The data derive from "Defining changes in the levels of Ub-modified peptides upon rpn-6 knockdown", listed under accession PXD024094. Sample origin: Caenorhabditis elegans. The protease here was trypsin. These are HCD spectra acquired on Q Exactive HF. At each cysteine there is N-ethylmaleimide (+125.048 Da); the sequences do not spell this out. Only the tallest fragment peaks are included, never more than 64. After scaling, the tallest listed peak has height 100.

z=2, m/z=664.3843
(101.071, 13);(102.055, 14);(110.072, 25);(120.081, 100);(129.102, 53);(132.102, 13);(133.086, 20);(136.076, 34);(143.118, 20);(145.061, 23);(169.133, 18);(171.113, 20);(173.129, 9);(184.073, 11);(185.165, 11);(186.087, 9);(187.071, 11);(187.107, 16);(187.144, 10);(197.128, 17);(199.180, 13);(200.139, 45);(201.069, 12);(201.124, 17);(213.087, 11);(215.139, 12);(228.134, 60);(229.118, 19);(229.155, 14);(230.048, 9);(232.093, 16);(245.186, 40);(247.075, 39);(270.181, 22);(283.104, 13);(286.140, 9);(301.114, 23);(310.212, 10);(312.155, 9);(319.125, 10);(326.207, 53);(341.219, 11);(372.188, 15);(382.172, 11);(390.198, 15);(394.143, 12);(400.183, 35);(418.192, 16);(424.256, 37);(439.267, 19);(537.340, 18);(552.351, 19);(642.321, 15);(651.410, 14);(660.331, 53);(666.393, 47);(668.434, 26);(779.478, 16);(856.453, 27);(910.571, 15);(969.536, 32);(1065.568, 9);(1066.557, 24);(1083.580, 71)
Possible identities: {"SGSSVK(+114.04)PVLNIL": "very high, 99%"}
Modified residues: a diglycine remnant of ubiquitin on K6; Mass error: +2.5 ppm; Share of listed intensity explained: 41%; Cleavages seen: 9 of 11; From protein: V-type proton ATPase 116 kDa subunit a 2 (vha-5, G5EEK9); Organism: Caenorhabditis elegans; Termini: one end was not made by the enzyme; Residues the ladder does not order: S1-G2, P7-V8
Peak labels: 1083.58 -> b10 | 660.33 -> b6 | 245.19 -> y2 | 424.26 -> int. PVLN | 400.18 -> b5-H2O | 969.54 -> b9 | 856.45 -> b8 | 668.43 -> y6 | 1066.56 -> b10-NH3 | 145.06 -> b2 | 301.11 -> b4-H2O | 552.35 -> int. K(+114.04)PVL | 439.27 -> int. VK(+114.04)P | 537.34 -> int. PVLNI | 232.09 -> b3 | 418.19 -> b5 | 910.57 -> y7 | 390.20 -> a5 | 642.32 -> b6-H2O | 651.41 -> y6-NH3 | 132.10 -> y1 | 341.22 -> y3-H2O | 310.21 -> int. PVL | 319.13 -> b4 | 1065.57 -> b10-H2O